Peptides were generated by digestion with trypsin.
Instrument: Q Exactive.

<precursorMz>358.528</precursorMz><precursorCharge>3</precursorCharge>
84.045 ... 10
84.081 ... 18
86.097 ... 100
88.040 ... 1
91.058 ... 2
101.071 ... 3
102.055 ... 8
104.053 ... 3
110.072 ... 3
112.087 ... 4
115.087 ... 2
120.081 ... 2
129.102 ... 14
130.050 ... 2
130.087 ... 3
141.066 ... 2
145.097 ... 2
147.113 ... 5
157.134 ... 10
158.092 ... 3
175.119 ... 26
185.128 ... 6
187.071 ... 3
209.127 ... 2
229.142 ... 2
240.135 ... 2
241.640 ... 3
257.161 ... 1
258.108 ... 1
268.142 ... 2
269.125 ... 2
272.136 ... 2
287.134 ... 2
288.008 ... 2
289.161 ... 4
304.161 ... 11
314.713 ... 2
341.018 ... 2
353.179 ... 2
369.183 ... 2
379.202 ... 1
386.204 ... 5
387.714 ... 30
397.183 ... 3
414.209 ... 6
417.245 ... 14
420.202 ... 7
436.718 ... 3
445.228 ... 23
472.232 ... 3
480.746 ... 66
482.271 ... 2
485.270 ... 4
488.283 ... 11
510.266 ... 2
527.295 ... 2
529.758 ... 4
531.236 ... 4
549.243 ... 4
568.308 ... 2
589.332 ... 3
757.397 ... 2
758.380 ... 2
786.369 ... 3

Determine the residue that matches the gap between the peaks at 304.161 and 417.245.
The two peaks differ by 113.084; this matches leucine or isoleucine (L/I), residue mass 113.084.

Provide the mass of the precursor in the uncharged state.
By the relation M = (m/z − 1.00728) × 3, M is 1072.562 Da.

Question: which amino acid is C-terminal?
Arginine (R).

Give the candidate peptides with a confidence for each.
IADSNRLER
Certainty: 99%

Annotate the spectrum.
84.045 is immonium E-H2O, 86.097 is immonium L/I, 88.040 is immonium D, 102.055 is immonium E, 112.087 is immonium R-NH3, 157.134 is a2, 158.092 is y1-NH3, 175.119 is y1, 185.128 is b2, 187.071 is int AD, 209.127 is y3++, 287.134 is y2-NH3, 304.161 is y2, 379.202 is y6-NH3++, 387.714 is y6++, 417.245 is y3, 436.718 is y7-NH3++, 445.228 is y7++, 472.232 is y8-NH3++, 480.746 is y8++, 757.397 is y6-NH3
Apparently also in the isolation window: QREIEMNR (3+), giving 289.161 is y2, 414.209 is b3, 420.202 is y3, 527.295 is b4, 549.243 is y4